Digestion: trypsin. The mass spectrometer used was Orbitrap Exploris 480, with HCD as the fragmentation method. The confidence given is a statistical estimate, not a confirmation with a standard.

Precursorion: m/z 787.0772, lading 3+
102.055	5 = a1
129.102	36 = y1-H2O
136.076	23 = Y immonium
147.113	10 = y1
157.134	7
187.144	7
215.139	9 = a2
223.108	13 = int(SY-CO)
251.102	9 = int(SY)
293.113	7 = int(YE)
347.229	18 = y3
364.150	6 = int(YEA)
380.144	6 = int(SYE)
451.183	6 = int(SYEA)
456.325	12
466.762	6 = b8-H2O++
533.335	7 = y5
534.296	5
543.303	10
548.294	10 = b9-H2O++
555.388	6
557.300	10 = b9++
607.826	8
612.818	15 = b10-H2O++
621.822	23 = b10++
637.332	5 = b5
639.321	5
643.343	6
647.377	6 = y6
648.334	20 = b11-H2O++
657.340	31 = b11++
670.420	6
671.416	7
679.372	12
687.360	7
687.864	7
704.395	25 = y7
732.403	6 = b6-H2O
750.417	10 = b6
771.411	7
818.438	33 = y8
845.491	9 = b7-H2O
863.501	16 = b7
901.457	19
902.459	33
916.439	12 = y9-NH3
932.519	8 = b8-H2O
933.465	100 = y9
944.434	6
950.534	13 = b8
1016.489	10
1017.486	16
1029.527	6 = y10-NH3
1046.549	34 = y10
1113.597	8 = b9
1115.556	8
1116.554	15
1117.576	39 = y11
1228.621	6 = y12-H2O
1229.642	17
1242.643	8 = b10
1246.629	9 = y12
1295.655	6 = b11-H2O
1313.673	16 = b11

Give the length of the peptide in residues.
Length: 21 residues.

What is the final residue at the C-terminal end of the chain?
K, that is, lysine.

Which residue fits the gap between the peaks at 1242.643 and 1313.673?
A residue mass of 71.037, that of alanine (A), matches the observed gap of 71.030.

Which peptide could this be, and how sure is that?
1. ELKHELLSYEAIDNGNSVTVK [secure, 99%]

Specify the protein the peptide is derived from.
beta-galactosidase (Amuc_0824, B2UQC2), residues 861 to 881.

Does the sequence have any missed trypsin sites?
1 left uncut: after K3.

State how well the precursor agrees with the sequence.
The error is +1.3 ppm relative to the theoretical m/z of 787.0762.